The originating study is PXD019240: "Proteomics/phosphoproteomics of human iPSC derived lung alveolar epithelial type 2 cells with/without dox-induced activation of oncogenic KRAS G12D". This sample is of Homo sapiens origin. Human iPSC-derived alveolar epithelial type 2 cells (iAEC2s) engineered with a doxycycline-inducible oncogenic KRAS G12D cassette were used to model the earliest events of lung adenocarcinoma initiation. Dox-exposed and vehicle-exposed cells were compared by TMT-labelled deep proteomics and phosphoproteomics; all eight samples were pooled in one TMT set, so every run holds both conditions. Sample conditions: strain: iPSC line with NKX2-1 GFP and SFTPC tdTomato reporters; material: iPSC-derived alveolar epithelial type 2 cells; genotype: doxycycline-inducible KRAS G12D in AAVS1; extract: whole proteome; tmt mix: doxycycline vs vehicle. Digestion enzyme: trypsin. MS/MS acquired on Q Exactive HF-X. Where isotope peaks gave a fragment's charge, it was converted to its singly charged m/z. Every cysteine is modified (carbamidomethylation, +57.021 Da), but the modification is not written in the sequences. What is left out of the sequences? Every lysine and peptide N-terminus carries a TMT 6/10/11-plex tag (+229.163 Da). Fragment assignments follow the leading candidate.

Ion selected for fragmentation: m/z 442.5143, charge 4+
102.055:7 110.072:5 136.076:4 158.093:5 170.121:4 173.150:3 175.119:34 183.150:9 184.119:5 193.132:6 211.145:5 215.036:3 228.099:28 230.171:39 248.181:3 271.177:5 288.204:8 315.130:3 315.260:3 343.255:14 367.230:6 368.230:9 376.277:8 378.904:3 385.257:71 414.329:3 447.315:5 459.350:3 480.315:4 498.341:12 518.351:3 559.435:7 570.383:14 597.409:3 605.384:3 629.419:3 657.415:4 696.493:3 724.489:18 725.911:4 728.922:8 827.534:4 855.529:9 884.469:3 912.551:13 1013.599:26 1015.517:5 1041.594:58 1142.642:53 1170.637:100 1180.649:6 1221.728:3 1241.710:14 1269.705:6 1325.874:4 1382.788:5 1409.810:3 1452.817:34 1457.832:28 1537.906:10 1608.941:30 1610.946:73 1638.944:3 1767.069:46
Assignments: [(175.119, "y1 +R"), (288.204, "y2 +L"), (385.257, "y3 +P"), (193.132, "y3++"), (498.341, "y4 +I"), (597.409, "y5 +V"), (367.230, "b1 +H"), (184.119, "b1++"), (724.489, "b2 +K"), (855.529, "b3 +M"), (912.551, "b4 +G"), (1041.594, "b5 +E"), (1170.637, "b6 +E"), (1269.705, "b7 +V"), (1382.788, "b8 +I"), (158.093, "y1-NH3"), (271.177, "y2-NH3"), (368.230, "y3-NH3"), (696.493, "a2"), (827.534, "a3"), (1013.599, "a5"), (1142.642, "a6"), (1241.710, "a7"), (183.150, "int. IP-CO"), (211.145, "int. IP"), (102.055, "E immonium"), (110.072, "H immonium"), (230.171, "whole tag")]
Peptide candidates:
1. HKMGEEVIPLR	99%
Molecular formula: C73[13C]8H137N19[15N]2O20S | Monoisotopic mass: 1766.0279 Da | Share of listed intensity explained: 58% | Backbone bonds with an ion: 10 of 10 | Source protein: La-related protein 7 (LARP7, Q4G0J3)